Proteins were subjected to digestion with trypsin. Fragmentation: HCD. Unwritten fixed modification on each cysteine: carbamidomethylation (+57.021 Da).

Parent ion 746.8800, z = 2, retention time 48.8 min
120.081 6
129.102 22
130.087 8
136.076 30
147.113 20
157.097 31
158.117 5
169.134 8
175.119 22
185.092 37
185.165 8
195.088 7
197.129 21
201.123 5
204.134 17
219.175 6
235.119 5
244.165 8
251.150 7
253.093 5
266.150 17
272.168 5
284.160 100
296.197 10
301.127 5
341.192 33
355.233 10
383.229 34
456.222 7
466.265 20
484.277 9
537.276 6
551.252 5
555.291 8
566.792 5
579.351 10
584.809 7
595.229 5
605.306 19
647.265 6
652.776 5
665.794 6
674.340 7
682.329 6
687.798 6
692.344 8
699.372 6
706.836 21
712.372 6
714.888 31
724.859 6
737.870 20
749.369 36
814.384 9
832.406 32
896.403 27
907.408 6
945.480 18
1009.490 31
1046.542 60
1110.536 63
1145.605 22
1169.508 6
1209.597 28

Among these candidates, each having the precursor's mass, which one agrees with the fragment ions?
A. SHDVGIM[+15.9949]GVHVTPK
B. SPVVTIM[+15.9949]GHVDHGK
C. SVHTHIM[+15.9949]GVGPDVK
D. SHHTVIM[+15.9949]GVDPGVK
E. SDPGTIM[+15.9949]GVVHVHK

B, SPVVTIM[+15.9949]GHVDHGK. b and y ion matches: 2 for A, 16 for B, 2 for C, 1 for D and 4 for E.

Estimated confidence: almost certain, 99%
Peak identities:
y1-H2O 129.10
y1-NH3 130.09
y1 147.11
a2 157.10
int PV-CO 169.13
b2 185.09
int GH 195.09
int PV 197.13
int VT 201.12
y2 204.13
int DH 253.09
b3-H2O 266.15
b3 284.16
int PVV 296.20
y3 341.19
a4 355.23
b4 383.23
y4 456.22
b5-H2O 466.27
b5 484.28
y5-H2O 537.28
y5 555.29
b6-H2O 579.35
y11 2+ 605.31
y6-H2O 674.34
y6 692.34
precursor-CH4SO 2+ 714.89
precursor-H2O 2+ 737.87
y7 749.37
y8-CH4SO 832.41
y8 896.40
y9 1009.49
y10-CH4SO 1046.54
y10 1110.54
y11-CH4SO 1145.61
y11 1209.60